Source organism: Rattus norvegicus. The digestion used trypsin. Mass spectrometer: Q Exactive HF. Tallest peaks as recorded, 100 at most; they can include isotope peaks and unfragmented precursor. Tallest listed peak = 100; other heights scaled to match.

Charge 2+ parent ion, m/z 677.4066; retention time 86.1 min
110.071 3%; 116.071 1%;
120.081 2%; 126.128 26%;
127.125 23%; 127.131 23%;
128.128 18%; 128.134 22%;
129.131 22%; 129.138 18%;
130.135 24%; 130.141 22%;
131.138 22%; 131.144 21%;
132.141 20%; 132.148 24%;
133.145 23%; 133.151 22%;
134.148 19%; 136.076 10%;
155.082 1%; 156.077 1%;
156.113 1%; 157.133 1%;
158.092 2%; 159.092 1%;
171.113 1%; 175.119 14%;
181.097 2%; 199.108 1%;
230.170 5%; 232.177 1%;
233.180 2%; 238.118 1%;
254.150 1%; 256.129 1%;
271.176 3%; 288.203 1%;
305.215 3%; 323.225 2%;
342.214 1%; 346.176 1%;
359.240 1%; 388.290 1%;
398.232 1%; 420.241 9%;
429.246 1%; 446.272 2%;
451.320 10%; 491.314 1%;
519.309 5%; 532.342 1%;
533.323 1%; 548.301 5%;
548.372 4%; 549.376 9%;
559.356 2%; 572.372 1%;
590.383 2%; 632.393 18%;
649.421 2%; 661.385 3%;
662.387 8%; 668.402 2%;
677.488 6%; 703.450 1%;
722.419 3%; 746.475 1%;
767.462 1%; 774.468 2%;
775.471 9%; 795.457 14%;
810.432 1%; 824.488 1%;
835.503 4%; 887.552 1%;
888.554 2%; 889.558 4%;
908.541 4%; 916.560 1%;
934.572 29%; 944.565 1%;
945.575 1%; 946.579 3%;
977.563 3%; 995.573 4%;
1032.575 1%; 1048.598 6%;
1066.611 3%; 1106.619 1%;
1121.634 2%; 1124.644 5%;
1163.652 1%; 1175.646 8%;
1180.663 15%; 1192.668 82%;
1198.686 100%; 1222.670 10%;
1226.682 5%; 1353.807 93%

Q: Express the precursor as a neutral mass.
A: Evaluating 2 × (m/z − 1.00728) gives 1352.799 Da.

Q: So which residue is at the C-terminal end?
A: Arginine, symbol R.

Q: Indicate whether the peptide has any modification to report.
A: Yes, list a TMTpro tag on the N-terminus.

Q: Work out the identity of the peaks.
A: 175.12 = y1 | 288.20 = y2 | 359.24 = y3 | 446.27 = y4 | 559.36 = y5 | 722.42 = y6 | 835.50 = y7 | 934.57 = y8 | 420.24 = b1 | 519.31 = b2 | 632.39 = b3 | 795.46 = b4 | 908.54 = b5 | 995.57 = b6 | 1066.61 = b7 | 158.09 = y1-NH3 | 271.18 = y2-NH3 | 342.21 = y3-NH3 | 429.25 = y4-NH3 | 916.56 = y8-H2O | 977.56 = b6-H2O | 1048.60 = b7-H2O | 491.31 = a2 | 767.46 = a4 | 668.40 = precursor-H2O++ | 1353.81 = precursor | 136.08 = Y immonium | 305.22 = cleaved tag | 126.13 = reporter | 127.13 = reporter | 127.13 = reporter | 128.13 = reporter | 128.13 = reporter | 129.13 = reporter | 129.14 = reporter | 130.14 = reporter | 130.14 = reporter | 131.14 = reporter | 131.14 = reporter | 132.14 = reporter | 132.15 = reporter | 133.15 = reporter | 133.15 = reporter | 134.15 = reporter

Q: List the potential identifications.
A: [TMTpro]-DVLYLSAIR (almost certain)

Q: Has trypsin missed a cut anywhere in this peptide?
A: None.

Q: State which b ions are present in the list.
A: b1, b2, b3, b4, b5, b6 and b7.

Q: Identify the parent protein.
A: Ceramide transfer protein (Cert1, D4ACN6), residues 632 to 640.

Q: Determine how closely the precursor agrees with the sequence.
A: Using the theoretical m/z of 677.4067, one obtains an error of -0.1 ppm.